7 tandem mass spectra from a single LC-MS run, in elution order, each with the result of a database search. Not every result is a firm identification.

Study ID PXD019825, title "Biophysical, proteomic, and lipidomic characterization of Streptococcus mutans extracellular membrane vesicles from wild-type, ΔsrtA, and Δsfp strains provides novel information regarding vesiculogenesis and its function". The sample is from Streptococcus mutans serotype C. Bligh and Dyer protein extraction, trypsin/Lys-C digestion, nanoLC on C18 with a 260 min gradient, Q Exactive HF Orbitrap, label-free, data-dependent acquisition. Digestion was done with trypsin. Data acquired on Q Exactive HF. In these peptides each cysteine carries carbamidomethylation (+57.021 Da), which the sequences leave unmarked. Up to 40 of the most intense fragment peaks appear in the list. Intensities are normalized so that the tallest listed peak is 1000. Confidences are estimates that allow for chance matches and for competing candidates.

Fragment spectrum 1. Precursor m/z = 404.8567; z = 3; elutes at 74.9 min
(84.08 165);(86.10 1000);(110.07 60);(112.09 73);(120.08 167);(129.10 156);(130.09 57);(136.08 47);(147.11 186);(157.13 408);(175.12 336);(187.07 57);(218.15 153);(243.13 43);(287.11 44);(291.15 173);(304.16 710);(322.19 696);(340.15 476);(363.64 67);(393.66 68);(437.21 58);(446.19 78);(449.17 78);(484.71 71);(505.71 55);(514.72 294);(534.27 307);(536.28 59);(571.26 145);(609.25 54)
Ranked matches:
- ALLEVDPDFR plus a calcium ion in place of two protons (+37.947 Da), site not determined 90%
Peak labels: 175.12 [y1 +R] | 322.19 [y2 +F] | 437.21 [y3 +D] | 534.27 [y4 +P] | 393.66 [y6^2 +VD(+37.95)] | 514.72 [y8^2 +LE] | 571.26 [y9^2 +L] | 449.17 [y7-18^2] | 505.71 [y8-18^2] | 157.13 [a2] | 243.13 [int(LE)] | 86.10 [imm(L/I)] | 112.09 [imm(R-17)] | 120.08 [imm(F)]

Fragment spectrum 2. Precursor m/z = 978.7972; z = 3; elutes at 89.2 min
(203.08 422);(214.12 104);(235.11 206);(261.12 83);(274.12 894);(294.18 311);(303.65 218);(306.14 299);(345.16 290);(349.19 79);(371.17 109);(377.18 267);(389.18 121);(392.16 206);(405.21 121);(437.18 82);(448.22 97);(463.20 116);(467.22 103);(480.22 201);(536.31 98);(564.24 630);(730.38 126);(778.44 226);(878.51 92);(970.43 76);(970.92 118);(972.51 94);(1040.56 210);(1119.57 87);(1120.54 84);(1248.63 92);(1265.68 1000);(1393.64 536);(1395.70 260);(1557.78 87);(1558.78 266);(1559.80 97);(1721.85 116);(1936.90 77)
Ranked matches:
- MAAAYAAFSNGGTYYEPQYVNKIEFK with an M+1 precursor 55%
- MAAAYAAFSN(+0.98)GGTYYEPQYVNKIEFK 15%
Peak labels for the first candidate: 294.18 [y2 +FK] | 536.31 [y4 +IE] | 778.44 [y6 +NK] | 1040.56 [y8 +YV] | 1265.68 [y10 +PQ] | 1557.78 [y12 +YE] | 203.08 [b2 +MA] | 274.12 [b3 +A] | 345.16 [b4 +A] | 405.21 [y3-18] | 214.12 [int(VN)] | 235.11 [int(AY)] | 306.14 [int(AAY)] | 377.18 [int(YVN)] | 389.18 [int(PQY)] | 730.38 [int(PQYVNK)] | 1558.78 [y12 13C]

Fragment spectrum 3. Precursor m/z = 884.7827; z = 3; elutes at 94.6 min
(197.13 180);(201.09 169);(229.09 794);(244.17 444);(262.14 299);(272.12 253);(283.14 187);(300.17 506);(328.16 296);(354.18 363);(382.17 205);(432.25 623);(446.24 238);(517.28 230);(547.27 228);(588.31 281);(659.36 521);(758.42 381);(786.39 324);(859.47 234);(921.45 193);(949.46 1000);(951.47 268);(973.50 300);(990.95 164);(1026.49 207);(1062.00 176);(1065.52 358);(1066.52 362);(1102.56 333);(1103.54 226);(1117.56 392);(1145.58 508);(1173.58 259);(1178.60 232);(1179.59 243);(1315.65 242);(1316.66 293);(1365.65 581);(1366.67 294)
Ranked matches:
- LRENCIYPVYGLAENTVAACLPK with an M+1 precursor 99%
Peak labels: 244.17 [y2 +PK] | 517.28 [y4 +CL] | 588.31 [y5 +A] | 659.36 [y6 +A] | 758.42 [y7 +V] | 859.47 [y8 +T] | 973.50 [y9 +N] | 1102.56 [y10 +E] | 1173.58 [y11 +A] | 786.39 [b6] | 949.46 [b7 +Y] | 1145.58 [b9 +PV] | 1365.65 [b11 +YG] | 197.13 [int(PV)] | 201.09 [int(AE)]

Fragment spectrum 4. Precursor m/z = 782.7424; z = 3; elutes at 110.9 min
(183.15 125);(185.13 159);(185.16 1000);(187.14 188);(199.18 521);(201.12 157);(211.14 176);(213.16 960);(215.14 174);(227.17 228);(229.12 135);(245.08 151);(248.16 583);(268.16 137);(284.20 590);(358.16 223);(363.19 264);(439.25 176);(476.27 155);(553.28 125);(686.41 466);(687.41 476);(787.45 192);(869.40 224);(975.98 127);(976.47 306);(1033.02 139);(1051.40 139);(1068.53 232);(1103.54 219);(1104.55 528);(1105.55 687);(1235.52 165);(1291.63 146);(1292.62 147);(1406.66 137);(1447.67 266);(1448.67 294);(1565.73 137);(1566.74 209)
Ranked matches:
- VLALTIGNPEDDADITPLIDTK and a sodium ion in place of a proton (+21.982 Da), position not fixed by the fragments 40%
Peak labels: 248.16 [y2 +TK] | 363.19 [y3 +D] | 476.27 [y4 +I] | 686.41 [y6 +PL] | 787.45 [y7 +T] | 213.16 [b2 +VL] | 284.20 [b3 +A] | 185.16 [a2] | 439.25 [int(PLID)]

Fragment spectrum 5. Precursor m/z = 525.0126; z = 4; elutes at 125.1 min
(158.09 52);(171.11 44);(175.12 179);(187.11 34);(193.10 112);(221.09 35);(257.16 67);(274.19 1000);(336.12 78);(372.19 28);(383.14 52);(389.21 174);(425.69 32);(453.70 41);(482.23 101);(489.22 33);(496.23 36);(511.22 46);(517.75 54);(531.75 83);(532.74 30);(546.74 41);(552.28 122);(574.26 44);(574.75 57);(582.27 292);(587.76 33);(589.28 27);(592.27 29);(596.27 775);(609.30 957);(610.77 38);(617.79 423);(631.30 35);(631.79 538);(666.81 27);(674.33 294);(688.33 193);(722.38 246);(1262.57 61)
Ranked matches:
- AVDNVNNIIAEALIGYDVR + a calcium ion in place of two protons (+37.947 Da) (site open) 40%
Peak labels: 175.12 [y1 +R] | 274.19 [y2 +V] | 389.21 [y3 +D] | 552.28 [y4 +Y] | 609.30 [y5 +G] | 722.38 [y6 +I] | 171.11 [b2 +AV] | 1262.57 [b12] | 158.09 [y1-17] | 257.16 [y2-17] | 372.19 [y3-17] | 592.27 [y5-17] | 193.10 [int(GY-28)] | 221.09 [int(GY)] | 336.12 [int(GYD)]

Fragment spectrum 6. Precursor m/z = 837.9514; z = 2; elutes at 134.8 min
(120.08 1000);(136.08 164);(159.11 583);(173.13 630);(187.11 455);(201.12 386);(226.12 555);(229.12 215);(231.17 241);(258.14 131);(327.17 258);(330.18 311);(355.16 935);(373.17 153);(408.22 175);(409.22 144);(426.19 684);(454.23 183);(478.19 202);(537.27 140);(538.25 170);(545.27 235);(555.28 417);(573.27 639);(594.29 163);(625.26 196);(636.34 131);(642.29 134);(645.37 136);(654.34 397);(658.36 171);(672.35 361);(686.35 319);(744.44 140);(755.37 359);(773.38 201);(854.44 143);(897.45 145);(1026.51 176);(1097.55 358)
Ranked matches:
- SIGSVEVPQEAFLSVL 90%
Peak labels: 231.17 [y2 +VL] | 201.12 [b2 +SI] | 258.14 [b3 +G] | 672.35 [b7] | 1026.51 [b10 +PQE] | 1097.55 [b11 +A] | 327.17 [b4-18] | 555.28 [b6-18] | 654.34 [b7-18] | 173.13 [a2] | 355.16 [int(PQE)] | 373.17 [int(GSVE)] | 454.23 [int(EVPQ)] | 686.35 [int(PQEAFL)] | 120.08 [imm(F)]

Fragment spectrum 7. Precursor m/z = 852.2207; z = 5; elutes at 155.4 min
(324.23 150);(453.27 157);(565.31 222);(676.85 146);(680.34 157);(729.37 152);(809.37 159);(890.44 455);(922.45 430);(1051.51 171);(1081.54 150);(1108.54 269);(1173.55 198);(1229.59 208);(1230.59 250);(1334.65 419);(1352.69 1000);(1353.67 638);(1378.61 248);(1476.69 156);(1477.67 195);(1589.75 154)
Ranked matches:
- DFNEEIASVEKDVLPIIENFDTQ(+0.98)EKPFSVLEDKFDR 45%
- DFNEEIASVEKDVLPIIEN(+0.98)FDTQEKPFSVLEDKFDR 35%
The site of the modification is ambiguous.
Peak labels for the first candidate: 565.31 [y4] | 680.34 [y5 +D] | 809.37 [y6 +E] | 922.45 [y7 +L] | 1108.54 [y9 +SV] | 1352.69 [y11 +PF] | 676.85 [y11^2] | 1051.51 [y17^2] | 1229.59 [y20^2 +IEN] | 1334.65 [y22^2 +PI] | 1476.69 [b13] | 1589.75 [b14 +L] | 324.23 [int(LPI)] | 453.27 [int(PIIE)]